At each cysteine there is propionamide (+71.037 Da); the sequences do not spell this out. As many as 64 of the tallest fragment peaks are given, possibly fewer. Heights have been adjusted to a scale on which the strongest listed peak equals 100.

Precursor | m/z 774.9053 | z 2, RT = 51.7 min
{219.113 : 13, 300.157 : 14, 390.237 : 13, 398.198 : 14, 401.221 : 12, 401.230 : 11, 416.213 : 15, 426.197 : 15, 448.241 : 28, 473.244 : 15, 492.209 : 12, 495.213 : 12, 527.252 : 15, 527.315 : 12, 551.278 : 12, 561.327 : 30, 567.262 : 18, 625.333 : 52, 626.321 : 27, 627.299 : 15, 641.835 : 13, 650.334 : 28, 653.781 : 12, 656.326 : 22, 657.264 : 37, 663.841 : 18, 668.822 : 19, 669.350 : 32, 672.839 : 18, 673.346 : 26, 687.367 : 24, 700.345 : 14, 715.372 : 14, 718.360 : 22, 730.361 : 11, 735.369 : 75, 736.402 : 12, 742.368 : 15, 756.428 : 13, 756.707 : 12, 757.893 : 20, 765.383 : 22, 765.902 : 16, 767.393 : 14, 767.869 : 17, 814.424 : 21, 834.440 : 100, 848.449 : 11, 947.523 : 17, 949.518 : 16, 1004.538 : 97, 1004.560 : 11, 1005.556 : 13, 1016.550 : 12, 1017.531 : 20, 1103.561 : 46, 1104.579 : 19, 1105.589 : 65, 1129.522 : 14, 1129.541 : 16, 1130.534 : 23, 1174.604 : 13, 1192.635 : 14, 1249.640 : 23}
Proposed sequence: IGEGSTGIVCIATEK, probability 0.99
Mods: only the fixed ones | Calculated monoisotopic mass: 1547.7865 Da | From protein: Serine/threonine-protein kinase PAK 5 (PAK5, Q9P286) | Protein positions: 455-469 | Protein's organism: Homo sapiens | Order not shown by the fragments: G2-E3, A12-K15
Assigned peaks:
- 300.157: b3
- 426.197: b5-H2O
- 448.241: y4
- 527.252: b6-H2O
- 561.327: y5
- 625.333: y12^2
- 687.367: a8
- 715.372: b8
- 718.360: y14^2
- 735.369: y6
- 765.902: parent-H2O^2
- 814.424: b9
- 834.440: y7
- 947.523: y8
- 1004.538: y9
- 1105.589: y10
- 1174.604: y11-H2O
- 1192.635: y11
- 1249.640: y12

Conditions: The biological material was derived from Homo sapiens. Sample conditions: material: cerebral cortex; clinical group: chronic traumatic encephalopathy; extract: sarkosyl-insoluble fraction. Digested with trypsin. Spectra were acquired on timsTOF Pro.